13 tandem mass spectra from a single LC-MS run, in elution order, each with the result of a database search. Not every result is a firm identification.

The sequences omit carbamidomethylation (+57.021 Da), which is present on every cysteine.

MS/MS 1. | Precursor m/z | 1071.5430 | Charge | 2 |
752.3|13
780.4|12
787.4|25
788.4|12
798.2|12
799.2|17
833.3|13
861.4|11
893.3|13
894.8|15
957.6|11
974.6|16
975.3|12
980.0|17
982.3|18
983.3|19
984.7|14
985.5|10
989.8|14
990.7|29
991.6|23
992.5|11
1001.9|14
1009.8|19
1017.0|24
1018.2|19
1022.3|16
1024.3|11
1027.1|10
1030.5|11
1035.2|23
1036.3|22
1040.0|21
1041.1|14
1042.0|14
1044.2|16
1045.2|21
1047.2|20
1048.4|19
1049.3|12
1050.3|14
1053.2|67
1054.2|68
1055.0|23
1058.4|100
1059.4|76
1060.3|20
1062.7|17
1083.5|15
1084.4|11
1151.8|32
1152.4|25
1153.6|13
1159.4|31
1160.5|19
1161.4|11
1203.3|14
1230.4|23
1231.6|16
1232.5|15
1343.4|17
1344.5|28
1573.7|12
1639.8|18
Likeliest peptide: LAGCTPVVLATPPGQDGSICK via the M+1 peak
Reliability: 60%
Next best: something else, probability 40%
Assignments:
b(8)-H2O: 780.4
b(8): 798.2
b(9)-H2O: 893.3
b(10): 982.3
y(10): 1058.4
y(10) isotope: 1059.4
b(11): 1083.5
b(11) isotope: 1084.4
y(11): 1159.4
y(11) isotope: 1160.5
y(12): 1230.4
y(12) isotope: 1231.6
y(13): 1343.4

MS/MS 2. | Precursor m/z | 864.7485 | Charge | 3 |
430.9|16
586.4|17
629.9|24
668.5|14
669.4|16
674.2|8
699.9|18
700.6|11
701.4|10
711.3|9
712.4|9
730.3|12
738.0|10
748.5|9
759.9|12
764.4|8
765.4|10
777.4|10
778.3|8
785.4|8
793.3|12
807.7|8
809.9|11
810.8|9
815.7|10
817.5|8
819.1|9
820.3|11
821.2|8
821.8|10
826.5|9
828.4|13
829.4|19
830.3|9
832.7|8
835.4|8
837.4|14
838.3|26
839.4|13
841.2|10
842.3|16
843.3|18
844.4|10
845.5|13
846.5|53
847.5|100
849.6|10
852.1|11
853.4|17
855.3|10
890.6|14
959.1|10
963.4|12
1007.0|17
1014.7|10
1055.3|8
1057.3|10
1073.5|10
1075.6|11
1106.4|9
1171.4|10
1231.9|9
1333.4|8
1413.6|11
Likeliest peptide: FINQQVDEVMESPDVPQTTASQK via the M+1 peak
Reliability: 85%
Next best: something else, probability 15%
Mods: none
Formula: C110H175N29O41S
Assignments:
y(8) 2+: 430.9
y(11) 2+: 586.4
y(12) 2+: 629.9
b(6): 730.3
b(7)-NH3: 828.4
b(7): 845.5
b(9): 1073.5

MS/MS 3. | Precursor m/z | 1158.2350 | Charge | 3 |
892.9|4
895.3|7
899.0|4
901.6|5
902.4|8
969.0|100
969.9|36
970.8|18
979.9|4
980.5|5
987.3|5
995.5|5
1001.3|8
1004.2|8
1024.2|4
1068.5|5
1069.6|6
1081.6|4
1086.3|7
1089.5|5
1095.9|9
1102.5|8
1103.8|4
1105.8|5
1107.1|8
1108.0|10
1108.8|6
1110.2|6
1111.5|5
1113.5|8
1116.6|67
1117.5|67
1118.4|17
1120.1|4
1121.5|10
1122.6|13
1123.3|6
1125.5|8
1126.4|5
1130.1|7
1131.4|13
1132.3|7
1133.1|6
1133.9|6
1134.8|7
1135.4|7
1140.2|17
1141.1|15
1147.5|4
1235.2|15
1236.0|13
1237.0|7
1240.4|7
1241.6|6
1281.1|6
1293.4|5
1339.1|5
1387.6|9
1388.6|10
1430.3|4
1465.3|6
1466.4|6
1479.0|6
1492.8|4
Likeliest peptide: unassigned

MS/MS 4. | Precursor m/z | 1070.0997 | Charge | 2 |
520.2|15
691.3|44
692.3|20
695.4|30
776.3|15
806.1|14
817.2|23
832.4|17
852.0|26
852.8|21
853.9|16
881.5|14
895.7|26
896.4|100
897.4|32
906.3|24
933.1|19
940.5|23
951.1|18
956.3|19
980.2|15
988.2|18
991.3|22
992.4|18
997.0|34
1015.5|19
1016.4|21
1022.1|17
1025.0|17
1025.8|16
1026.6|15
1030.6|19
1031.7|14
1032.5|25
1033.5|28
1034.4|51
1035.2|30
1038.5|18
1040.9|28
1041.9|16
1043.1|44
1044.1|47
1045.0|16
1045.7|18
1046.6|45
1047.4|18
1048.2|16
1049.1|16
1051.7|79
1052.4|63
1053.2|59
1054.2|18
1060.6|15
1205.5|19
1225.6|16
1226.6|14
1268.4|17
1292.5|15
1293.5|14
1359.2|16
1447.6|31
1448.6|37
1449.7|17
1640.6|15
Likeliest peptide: LLLEVTGHKDLLDGNPYLK via the M+1 peak
Reliability: 35%
Next best: something else, probability 65%
Assignments:
y(4): 520.2
y(6): 691.3
y(6) isotope: 692.3
y(7): 806.1
y(17) 2+: 956.3
b(9): 991.3
y(9)-NH3: 1015.5
y(9): 1032.5
precursor-H2O 2+: 1060.6
b(13): 1447.6

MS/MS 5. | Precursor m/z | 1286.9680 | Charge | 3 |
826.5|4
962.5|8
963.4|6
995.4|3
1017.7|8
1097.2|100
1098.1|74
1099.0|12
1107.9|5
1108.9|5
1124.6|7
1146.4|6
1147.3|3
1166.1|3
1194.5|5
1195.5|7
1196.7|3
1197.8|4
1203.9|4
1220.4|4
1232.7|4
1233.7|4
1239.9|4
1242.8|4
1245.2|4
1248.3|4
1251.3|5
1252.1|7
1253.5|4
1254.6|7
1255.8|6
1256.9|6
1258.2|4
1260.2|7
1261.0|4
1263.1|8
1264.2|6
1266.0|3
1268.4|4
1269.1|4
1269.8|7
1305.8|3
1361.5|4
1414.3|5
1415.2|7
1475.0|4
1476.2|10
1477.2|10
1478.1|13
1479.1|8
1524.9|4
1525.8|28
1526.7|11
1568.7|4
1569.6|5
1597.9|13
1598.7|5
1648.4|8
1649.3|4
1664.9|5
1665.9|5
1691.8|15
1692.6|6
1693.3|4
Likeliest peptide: EAYISTGSPSGSITTDEKPSIEGQEVAQ(deam)TTFTDGIIK
Reliability: 65%
Next best: EAYISTGSPSGSITTDEKPSIEGQ(deam)EVAQTTFTDGIIK, probability 15%; something else, probability 20%
Too few site-determining ions to place the modification firmly.
Assignments under the best match:
y(10): 1124.6
y(23) 2+: 1254.6
y(28) 2+: 1477.2
y(29) 2+: 1525.8
y(31) 2+: 1597.9
y(32) 2+: 1648.4
y(33) 2+: 1691.8

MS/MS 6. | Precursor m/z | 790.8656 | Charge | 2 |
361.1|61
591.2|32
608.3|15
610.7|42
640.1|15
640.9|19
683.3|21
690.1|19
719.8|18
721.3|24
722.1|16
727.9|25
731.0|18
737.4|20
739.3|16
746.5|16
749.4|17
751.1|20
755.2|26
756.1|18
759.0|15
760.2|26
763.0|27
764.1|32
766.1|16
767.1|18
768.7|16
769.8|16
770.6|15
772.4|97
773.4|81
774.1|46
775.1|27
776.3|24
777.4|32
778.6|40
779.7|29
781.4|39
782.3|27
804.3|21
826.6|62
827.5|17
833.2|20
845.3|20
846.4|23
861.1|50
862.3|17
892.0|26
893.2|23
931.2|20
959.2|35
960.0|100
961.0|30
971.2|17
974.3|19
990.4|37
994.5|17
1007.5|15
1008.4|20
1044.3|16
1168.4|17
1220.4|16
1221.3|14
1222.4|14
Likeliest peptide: LGELCDTPAFDWR via the M+1 peak
Reliability: 35%
Next best: something else, probability 65%
Assignments:
y(2): 361.1
y(10) 2+: 640.9
precursor-H2O 2+: 781.4
y(8): 1007.5

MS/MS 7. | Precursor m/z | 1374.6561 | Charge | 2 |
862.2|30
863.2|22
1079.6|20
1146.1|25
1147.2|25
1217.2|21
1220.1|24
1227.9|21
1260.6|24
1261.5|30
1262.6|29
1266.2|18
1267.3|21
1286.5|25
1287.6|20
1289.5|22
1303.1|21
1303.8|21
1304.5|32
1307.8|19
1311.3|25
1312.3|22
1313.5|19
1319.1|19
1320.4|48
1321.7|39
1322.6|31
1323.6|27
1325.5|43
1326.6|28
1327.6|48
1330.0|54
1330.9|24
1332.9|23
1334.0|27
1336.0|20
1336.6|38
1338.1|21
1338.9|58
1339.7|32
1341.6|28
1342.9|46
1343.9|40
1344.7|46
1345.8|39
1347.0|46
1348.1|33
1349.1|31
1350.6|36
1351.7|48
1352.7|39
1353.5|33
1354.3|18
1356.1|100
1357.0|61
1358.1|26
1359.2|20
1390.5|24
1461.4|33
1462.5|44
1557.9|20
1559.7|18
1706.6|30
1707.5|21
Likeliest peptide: LTTIQVDAAQNMAEDNAVEETVEGAK via the M+1 peak
Reliability: 65%
Next best: something else, probability 35%
Assignments:
y(8): 862.2
y(8) isotope: 863.2
y(12): 1261.5
y(12) isotope: 1262.6
y(24) 2+: 1267.3
b(12): 1286.5
b(12) isotope: 1287.6
y(13): 1390.5
y(14): 1461.4
y(16): 1706.6
y(16) isotope: 1707.5

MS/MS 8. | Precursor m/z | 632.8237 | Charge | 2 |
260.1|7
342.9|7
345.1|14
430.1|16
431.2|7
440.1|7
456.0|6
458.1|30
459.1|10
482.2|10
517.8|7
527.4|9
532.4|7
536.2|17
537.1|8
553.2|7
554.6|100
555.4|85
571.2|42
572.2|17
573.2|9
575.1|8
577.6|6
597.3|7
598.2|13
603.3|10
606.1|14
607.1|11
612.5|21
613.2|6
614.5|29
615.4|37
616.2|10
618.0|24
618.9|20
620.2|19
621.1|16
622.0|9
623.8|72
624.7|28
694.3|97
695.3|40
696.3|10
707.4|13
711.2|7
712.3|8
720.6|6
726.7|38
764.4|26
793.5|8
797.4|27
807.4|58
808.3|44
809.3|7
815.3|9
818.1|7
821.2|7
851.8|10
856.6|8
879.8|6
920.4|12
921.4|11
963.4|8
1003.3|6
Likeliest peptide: DN(deam)NLLGTFELK
Reliability: 80%
Next best: DNN(deam)LLGTFELK, probability 20%
Too few site-determining ions to place the modification firmly.
Assignments under the best match:
y(2): 260.1
b(3): 345.1
a(4): 430.1
b(4)-H2O: 440.1
b(4): 458.1
b(4) isotope: 459.1
y(9) 2+: 517.8
y(4): 536.2
y(4) isotope: 537.1
b(5)-H2O: 553.2
b(5): 571.2
b(5) isotope: 572.2
precursor-H2O 2+: 623.8
y(6): 694.3
y(6) isotope: 695.3
b(7)-H2O: 711.2
b(7)-NH3: 712.3
y(7): 807.4
y(8): 920.4

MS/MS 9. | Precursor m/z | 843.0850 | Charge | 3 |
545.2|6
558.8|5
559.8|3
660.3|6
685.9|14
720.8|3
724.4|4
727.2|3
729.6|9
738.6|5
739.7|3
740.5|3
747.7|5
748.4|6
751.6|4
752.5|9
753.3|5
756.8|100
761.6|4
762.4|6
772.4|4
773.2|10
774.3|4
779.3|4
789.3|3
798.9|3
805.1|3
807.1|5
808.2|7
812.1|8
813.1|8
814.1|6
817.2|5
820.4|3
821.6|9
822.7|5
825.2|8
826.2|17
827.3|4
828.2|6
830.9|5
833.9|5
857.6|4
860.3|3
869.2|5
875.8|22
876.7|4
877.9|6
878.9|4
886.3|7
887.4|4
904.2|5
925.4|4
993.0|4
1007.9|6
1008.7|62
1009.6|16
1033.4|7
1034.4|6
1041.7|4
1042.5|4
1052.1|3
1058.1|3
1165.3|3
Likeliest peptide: TPADVKEYPN(deam)SYQFIIDMPGLK
Reliability: 50%
Next best: TPADVKEYPNSYQ(deam)FIIDMPGLK, probability 10%; something else, probability 40%
Too few site-determining ions to place the modification firmly.
Assignments under the best match:
y(5): 545.2
y(6): 660.3
y(7): 773.2
y(7) isotope: 774.3
y(14) 2+ or b(14)-H2O 2+: 812.1
b(14) 2+: 821.6
b(8): 904.2
y(9): 1033.4
y(9) isotope: 1034.4

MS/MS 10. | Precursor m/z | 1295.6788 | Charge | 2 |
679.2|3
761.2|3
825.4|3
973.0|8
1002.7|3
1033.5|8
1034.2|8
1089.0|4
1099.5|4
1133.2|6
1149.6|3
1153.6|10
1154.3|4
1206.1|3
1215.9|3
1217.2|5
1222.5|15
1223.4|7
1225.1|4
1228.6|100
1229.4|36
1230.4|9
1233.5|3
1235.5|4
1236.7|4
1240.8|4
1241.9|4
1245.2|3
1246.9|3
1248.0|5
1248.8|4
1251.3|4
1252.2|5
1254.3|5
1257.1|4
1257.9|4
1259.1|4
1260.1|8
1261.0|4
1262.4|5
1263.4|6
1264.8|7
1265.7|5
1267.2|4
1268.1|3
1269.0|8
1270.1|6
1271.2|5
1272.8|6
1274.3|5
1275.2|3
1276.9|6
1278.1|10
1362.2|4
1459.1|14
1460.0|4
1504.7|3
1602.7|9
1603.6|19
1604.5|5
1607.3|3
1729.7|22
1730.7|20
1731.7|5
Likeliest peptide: no confident match

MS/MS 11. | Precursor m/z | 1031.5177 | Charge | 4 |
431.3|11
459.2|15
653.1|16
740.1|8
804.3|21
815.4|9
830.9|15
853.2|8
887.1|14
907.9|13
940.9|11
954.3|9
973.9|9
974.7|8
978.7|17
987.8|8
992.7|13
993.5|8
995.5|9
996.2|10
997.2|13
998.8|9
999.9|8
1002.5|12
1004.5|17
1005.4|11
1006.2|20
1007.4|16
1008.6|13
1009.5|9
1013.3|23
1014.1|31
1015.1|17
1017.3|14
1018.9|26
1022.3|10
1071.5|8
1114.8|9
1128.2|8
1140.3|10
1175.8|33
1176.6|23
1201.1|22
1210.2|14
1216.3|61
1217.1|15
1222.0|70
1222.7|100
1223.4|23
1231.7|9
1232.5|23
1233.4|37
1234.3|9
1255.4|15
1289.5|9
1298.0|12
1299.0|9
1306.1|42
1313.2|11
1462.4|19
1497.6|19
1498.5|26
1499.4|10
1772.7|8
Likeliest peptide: VIFVPDYNVSVAELLIPASELSQHISTAGMEASGTSNM(ox)K via the M+1 peak
Reliability: 80%
Next best: VIFVPDYNVSVAELLIPASELSQHISTAGM(ox)EASGTSNMK via the M+1 peak, probability 10%
Too few site-determining ions to place the modification firmly.
Assignments under the best match:
b(4): 459.2
y(6): 653.1
y(7): 740.1
b(19) 2+: 1014.1
y(10): 1071.5
y(11): 1128.2
y(23) 2+: 1175.8
y(35) 3+: 1222.0
y(24) 2+: 1232.5
b(11): 1233.4
b(11) isotope: 1234.3
b(27) 2+: 1462.4
b(28) 2+: 1497.6
b(16): 1772.7

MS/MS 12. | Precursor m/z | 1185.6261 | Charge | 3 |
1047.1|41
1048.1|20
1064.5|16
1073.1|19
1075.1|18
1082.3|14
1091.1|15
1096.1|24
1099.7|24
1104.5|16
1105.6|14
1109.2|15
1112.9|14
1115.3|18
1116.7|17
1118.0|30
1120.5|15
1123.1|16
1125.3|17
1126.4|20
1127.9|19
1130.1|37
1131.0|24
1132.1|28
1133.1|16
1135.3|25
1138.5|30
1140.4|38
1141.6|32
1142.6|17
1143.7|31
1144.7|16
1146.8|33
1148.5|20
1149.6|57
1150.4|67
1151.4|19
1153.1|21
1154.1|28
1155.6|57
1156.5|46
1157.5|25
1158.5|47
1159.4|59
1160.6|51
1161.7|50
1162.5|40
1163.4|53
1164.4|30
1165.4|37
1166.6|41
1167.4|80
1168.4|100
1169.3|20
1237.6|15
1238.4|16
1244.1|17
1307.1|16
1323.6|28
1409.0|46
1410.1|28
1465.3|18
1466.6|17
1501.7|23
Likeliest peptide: VNLAGVAIGNGLTDPVTQVATHAVNAYFTGLINDK via the M+1 peak
Reliability: 20%
Next best: LELALLESGVLVHSGLTERVLSRCGDAGNLGYR, probability 15%; VNLAGVAIGN(deam)GLTDPVTQVATHAVNAYFTGLINDK, probability 10%; something else, probability 55%
Assignments under the best match:
y(21) 2+: 1130.1
b(24) 2+: 1150.4
y(23) 2+: 1238.4
y(27) 2+: 1409.0
y(28) 2+: 1465.3

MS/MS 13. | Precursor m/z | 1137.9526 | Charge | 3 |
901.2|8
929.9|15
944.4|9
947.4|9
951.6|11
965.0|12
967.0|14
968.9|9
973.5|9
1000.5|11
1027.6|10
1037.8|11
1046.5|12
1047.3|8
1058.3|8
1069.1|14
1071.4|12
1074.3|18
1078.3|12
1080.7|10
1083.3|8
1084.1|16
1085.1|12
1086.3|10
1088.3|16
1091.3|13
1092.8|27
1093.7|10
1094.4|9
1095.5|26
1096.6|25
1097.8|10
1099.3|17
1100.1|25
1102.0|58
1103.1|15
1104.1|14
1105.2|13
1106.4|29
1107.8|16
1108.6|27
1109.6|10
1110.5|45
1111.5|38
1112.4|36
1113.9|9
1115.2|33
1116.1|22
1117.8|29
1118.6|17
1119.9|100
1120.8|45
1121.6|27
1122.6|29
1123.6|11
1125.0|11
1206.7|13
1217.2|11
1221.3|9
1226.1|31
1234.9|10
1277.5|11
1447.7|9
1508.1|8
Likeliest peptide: not identified

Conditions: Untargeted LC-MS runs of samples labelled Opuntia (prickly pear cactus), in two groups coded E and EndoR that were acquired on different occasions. The proteins underwent trypsin digestion. How were the ions fragmented? By CID. Fragments were measured at unit resolution, so match them within 0.5 m/z.